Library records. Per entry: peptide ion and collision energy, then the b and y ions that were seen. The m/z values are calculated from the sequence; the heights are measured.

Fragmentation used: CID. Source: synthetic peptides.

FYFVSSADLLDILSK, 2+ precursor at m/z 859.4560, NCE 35
311.139 150 b(2)
347.229 110 y(3)
458.207 290 b(3)
458.771 40 y(8)^2+
460.313 80 y(4)
557.276 140 b(4)
575.340 300 y(5)
581.322 10 y(11)^2+
644.308 80 b(5)
688.424 200 y(6)
704.390 140 y(13)^2+
731.340 60 b(6)
785.922 40 y(14)^2+
801.508 120 y(7)
802.377 120 b(7)
916.535 390 y(8)
917.404 130 b(8)
987.572 320 y(9)
1030.488 90 b(9)
1074.604 450 y(10)
1143.572 220 b(10)
1161.636 999 y(11)
1258.599 90 b(11)
1260.705 310 y(12)
1371.683 130 b(12)
1407.773 230 y(13)
1484.767 120 b(13)
1570.836 20 y(14)
1571.799 30 b(14)

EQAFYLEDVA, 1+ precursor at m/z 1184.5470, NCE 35
639.277 20 b(5)
709.340 30 y(6)
752.361 60 b(6)
856.409 20 y(7)
881.404 80 b(7)
996.431 140 b(8)
1095.499 999 b(9)

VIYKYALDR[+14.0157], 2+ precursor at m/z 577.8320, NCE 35
189.135 70 y(1)
213.160 80 b(2)
304.162 30 y(2)
376.223 60 b(3)
390.224 80 y(6)^2+
417.246 80 y(3)
471.756 709 y(7)^2+
488.283 300 y(4)
504.318 50 b(4)
528.298 140 y(8)^2+
651.346 999 y(5)
667.381 90 b(5)
738.419 40 b(6)
779.441 270 y(6)
851.503 20 b(7)
942.504 440 y(7)
966.529 120 b(8)

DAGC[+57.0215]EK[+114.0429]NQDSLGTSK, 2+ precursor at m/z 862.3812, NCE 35
335.193 70 y(3)
392.214 340 y(4)
404.123 40 b(4)
505.298 170 y(5)
533.166 70 b(5)
592.330 500 y(6)
596.302 30 y(10)^2+
660.823 50 y(11)^2+
707.357 330 y(7)
740.838 180 y(12)^2+
769.349 859 y(13)^2+
775.304 250 b(6)
789.328 20 b(14)^2+
804.868 999 y(14)^2+
835.416 220 y(8)
889.347 80 b(7)
949.458 519 y(9)
1017.405 120 b(8)
1132.432 270 b(9)
1191.596 260 y(10)
1219.464 60 b(10)
1320.639 120 y(11)
1332.548 200 b(11)
1389.570 50 b(12)
1490.618 90 b(13)
1577.650 20 b(14)